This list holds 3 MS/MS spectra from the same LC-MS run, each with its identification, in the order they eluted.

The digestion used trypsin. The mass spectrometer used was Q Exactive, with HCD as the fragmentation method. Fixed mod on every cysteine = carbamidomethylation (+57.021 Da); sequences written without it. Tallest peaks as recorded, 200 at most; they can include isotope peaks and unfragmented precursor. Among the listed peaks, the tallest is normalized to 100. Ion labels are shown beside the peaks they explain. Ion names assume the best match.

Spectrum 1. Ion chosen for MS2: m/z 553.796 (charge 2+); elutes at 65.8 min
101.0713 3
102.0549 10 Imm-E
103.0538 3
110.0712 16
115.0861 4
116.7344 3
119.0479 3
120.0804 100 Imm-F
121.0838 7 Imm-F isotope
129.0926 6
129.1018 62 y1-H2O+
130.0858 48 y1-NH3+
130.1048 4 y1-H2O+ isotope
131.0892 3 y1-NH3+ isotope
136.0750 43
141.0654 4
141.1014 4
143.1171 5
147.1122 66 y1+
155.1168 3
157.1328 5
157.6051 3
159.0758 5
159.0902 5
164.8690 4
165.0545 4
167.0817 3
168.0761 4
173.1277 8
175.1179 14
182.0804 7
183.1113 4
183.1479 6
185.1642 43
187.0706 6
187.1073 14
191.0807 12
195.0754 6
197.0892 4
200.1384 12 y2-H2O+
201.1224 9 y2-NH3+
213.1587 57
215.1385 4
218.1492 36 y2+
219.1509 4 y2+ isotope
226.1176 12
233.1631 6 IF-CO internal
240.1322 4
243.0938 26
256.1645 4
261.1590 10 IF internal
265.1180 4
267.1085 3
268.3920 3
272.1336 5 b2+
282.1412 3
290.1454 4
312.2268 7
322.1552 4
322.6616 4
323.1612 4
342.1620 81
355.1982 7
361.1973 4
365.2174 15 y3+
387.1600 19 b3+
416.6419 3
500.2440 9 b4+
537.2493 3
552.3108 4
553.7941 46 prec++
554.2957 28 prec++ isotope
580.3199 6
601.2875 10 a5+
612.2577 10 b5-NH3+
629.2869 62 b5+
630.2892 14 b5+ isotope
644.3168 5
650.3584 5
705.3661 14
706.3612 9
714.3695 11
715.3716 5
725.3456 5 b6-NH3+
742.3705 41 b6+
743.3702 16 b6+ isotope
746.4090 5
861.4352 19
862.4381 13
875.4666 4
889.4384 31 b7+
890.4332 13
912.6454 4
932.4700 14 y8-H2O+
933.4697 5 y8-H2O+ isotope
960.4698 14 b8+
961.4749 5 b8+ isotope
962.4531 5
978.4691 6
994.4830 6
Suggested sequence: RDDLEIFAK 0.99
Modified residues: none
Formula: C49H79N13O16

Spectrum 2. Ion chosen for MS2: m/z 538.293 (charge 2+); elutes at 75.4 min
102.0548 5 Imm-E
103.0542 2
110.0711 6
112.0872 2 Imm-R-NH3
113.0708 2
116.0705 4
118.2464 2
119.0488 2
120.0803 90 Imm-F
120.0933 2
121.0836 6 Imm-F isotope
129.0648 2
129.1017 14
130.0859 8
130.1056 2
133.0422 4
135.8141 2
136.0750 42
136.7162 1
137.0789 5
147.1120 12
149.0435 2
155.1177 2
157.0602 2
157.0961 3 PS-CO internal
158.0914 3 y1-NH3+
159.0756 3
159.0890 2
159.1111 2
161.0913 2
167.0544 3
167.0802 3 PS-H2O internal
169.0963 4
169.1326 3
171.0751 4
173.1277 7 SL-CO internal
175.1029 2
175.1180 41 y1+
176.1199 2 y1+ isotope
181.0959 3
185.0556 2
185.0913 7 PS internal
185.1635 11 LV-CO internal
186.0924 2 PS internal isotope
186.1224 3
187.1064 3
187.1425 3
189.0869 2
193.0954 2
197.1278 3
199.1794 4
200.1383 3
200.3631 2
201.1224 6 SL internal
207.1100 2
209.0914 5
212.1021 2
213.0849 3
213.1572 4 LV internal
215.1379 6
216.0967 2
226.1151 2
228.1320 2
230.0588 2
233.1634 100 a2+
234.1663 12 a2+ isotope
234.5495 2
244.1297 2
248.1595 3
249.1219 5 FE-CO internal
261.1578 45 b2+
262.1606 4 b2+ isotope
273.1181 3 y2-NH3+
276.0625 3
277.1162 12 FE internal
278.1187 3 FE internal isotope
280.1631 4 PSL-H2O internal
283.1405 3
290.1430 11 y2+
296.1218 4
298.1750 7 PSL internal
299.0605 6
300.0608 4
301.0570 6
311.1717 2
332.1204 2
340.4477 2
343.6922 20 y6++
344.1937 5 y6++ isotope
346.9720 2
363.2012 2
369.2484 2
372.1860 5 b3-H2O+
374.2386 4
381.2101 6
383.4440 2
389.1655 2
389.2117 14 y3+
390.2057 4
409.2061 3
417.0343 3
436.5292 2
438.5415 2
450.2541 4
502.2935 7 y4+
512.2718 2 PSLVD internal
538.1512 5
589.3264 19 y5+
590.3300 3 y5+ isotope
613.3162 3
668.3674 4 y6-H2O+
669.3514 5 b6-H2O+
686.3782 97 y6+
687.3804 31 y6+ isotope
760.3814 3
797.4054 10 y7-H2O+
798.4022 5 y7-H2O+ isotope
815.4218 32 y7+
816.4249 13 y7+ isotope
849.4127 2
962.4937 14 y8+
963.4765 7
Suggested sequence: IFEPSLVDR 0.99
Modified residues: none
Formula: C49H78N12O15

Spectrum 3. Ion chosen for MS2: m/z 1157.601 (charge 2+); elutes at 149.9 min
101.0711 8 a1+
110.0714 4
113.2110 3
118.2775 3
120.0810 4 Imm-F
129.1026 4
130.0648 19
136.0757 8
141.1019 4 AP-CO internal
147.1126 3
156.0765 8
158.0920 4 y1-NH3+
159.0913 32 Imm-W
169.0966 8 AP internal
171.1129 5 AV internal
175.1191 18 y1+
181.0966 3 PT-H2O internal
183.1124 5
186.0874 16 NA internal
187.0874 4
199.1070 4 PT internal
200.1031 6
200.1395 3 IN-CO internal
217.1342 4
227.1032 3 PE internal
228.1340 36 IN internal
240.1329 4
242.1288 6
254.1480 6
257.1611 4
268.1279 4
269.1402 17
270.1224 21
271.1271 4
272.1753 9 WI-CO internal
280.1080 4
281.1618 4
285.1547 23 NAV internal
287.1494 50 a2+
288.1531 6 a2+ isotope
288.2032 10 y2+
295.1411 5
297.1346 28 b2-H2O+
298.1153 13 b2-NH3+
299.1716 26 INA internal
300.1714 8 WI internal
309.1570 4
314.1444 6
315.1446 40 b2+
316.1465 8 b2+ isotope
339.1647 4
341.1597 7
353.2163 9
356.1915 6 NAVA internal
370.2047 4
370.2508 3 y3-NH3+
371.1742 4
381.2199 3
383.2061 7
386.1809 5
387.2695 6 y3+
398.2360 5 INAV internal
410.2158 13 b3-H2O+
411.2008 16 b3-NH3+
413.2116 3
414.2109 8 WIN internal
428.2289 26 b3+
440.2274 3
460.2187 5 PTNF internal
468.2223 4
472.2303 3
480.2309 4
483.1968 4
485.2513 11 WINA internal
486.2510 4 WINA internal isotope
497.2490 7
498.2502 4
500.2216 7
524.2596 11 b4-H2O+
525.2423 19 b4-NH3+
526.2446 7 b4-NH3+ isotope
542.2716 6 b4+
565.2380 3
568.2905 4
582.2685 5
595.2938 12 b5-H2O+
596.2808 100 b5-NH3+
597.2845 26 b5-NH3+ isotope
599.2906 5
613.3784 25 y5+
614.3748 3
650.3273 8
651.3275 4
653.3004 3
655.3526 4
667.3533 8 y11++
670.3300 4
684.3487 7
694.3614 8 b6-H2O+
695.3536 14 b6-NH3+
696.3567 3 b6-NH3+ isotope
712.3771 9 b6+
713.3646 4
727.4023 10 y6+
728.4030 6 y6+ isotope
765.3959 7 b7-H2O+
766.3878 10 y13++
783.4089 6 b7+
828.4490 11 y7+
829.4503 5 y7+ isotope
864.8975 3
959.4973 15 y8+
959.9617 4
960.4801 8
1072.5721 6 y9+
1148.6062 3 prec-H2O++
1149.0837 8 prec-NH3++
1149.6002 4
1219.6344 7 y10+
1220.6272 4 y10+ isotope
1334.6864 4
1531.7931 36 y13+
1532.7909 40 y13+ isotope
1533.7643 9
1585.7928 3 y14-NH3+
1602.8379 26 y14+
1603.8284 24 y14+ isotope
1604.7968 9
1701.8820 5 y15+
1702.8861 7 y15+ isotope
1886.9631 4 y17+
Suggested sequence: QWINAVAPTNFLMTNPEVLR 0.99
Modified residues: none
Formula: C105H164N28O29S